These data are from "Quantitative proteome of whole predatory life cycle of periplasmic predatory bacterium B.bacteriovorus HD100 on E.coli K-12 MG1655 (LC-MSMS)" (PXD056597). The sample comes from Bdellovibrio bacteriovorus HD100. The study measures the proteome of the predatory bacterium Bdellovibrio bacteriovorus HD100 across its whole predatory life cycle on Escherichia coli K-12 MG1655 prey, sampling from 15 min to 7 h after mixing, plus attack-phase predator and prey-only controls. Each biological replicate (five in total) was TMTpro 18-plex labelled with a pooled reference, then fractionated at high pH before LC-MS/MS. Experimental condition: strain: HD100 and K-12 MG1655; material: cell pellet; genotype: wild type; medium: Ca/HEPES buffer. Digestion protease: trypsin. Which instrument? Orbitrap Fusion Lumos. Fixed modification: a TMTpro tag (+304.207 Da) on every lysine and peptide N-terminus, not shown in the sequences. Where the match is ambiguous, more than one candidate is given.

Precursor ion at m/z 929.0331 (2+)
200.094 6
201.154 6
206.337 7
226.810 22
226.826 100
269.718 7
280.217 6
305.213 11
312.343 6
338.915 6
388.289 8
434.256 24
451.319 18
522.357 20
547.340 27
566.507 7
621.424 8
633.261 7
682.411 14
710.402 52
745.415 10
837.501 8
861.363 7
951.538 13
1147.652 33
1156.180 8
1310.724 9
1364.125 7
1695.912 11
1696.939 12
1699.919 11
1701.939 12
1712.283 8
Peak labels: 451.319 (y_1), 522.357 (y_2), 621.424 (y_3), 837.501 (y_5), 951.538 (y_6), 1147.652 (y_8), 1310.724 (y_9), 434.256 (b_1), 547.340 (b_2), 710.402 (b_3), 682.411 (a_3), 305.213 (whole tag)
Candidates, best first:
- ELYPVNSEVAK [confident, 99%]
Mods: only the fixed ones
Elemental formula: C72[13C]14H139N15[15N]4O25
Calculated monoisotopic mass: 1856.0541 Da
Precursor mass error: -1.3 ppm
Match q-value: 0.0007
Protein: Acetyl-coenzyme A synthetase (acsA, Q6MNF1)
Residues: 4-14
Species: Bdellovibrio bacteriovorus
Precursor neutral mass: 1856.052 Da
Residues the ladder does not order: P4-V5, S7-E8